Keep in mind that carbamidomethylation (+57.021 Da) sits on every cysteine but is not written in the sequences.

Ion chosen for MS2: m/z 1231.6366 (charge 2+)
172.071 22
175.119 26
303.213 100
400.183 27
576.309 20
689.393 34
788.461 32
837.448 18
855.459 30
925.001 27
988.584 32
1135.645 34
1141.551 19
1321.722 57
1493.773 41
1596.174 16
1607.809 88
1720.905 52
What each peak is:
ion	m/z
b2	172.071
y1	175.119
y2	303.213
b4	400.183
y5	576.309
y6	689.393
y7	788.461
b8-H2O	837.448
b8	855.459
y16 2+	925.001
y9	988.584
y10	1135.645
b11	1141.551
y11	1321.722
y13	1493.773
y14	1607.809
y15	1720.905
Proposed peptides: {"GNLDVDKLNGDWFSIVLASDKR": "near certain"}
Molecular formula: C109H172N30O35; Calculated mass: 2461.2601 Da; Precursor error: -0.6 ppm; Explained intensity: 98%; Cleavages seen: 14 of 21; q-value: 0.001

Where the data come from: Organism(s): Rattus norvegicus. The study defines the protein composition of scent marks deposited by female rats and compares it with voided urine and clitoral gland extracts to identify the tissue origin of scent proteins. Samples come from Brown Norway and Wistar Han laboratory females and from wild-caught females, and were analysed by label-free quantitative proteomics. The proteins had been digested by trypsin.